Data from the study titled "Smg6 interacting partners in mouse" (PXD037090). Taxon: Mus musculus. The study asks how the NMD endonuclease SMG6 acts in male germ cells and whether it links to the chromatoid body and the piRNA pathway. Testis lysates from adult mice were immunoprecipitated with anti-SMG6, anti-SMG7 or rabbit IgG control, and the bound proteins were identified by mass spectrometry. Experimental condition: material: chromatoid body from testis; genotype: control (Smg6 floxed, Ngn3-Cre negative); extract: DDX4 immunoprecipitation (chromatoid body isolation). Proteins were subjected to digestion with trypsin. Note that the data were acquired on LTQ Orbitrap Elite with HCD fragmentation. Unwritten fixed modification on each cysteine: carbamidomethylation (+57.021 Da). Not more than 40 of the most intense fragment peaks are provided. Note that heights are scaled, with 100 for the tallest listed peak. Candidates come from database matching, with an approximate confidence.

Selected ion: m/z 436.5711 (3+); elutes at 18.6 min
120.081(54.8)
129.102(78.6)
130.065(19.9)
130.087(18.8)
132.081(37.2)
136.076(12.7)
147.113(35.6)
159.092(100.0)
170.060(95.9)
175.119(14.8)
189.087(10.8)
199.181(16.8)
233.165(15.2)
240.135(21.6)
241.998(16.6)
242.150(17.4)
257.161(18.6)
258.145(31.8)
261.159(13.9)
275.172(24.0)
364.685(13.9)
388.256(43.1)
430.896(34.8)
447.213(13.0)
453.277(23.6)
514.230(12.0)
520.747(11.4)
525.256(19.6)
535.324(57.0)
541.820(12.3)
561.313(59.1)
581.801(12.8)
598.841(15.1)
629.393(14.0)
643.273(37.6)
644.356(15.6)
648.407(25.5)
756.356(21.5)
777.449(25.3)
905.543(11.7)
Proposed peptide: WSEKELFLQK - near certain, 99%
Modified residues: none; Formula: C62H94N14O17; Calculated monoisotopic mass: 1306.6921 Da; Mass error: -0.5 ppm; Organism: Mus musculus; Residues whose order the peaks leave open: S2-E3
Labelled peaks: {"y1": 147.113, "y2": 275.172, "y3": 388.256, "y4": 535.324, "y5": 648.407, "y6": 777.449, "y7": 905.543, "y7++": 453.277, "y9++": 561.313, "y1-H2O": 129.102, "y1-NH3": 130.087, "y2-H2O": 257.161, "y2-NH3": 258.145, "b4-NH3": 514.230, "b5-NH3": 643.273, "b6-NH3": 756.356, "p-NH3+++": 430.896, "int LF-CO": 233.165, "int LQ": 242.150, "int LF": 261.159, "imm(F)": 120.081, "imm(W)": 159.092}